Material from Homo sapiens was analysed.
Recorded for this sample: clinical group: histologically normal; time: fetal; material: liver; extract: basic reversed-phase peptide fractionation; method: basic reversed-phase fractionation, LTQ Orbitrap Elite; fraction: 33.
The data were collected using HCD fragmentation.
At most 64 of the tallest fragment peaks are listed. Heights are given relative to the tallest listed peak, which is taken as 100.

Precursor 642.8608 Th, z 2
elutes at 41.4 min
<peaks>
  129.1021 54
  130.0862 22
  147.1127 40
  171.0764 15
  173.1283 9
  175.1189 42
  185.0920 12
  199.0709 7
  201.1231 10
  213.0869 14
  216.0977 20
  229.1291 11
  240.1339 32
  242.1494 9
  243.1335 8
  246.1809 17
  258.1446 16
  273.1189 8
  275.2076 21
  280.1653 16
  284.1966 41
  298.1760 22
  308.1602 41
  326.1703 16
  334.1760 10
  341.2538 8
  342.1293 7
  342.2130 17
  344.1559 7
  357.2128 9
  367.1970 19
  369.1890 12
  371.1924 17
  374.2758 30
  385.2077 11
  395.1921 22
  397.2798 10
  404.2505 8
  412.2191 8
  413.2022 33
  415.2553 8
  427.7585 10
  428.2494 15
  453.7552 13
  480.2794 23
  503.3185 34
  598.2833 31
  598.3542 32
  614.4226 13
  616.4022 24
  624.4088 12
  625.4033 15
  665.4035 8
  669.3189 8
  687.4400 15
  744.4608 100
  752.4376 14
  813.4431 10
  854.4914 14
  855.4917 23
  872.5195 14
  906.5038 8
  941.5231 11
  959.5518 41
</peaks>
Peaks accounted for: 129.1021: y1-H2O | 130.0862: y1-NH3 | 147.1127: y1 | 173.1283: int. IS-CO | 185.0920: a2 | 201.1231: int. IS | 213.0869: b2 | 216.0977: int. SQ | 240.1339: int. EK-H2O | 242.1494: int. GAI | 243.1335: int. IE | 246.1809: y2 | 258.1446: int. EK | 273.1189: int. SQG | 298.1760: a3 | 308.1602: b3-H2O | 326.1703: b3 | 344.1559: int. SQGA | 357.2128: int. EKV | 371.1924: int. GAIE | 374.2758: y3 | 385.2077: a4 | 395.1921: b4-H2O | 413.2022: b4 | 427.7585: y8-H2O^2 | 428.2494: y8-NH3^2 | 480.2794: y9^2 | 503.3185: y4 | 598.2833: b6 | 616.4022: y5 | 669.3189: b7 | 687.4400: y6 | 744.4608: y7 | 855.4917: y8-NH3 | 872.5195: y8 | 959.5518: y9
Proposed peptide: [Gln->pyro-Glu]-QTISQGAIEKVK (very strong, 99%)
Matched intensity: 67%
Cleavages seen: 10 of 11
Source protein: Carbamoyl-phosphate synthase [ammonia], mitochondrial (CPS1, P31327)
Location: 1213-1224
Residues the ladder does not order: Q1-T2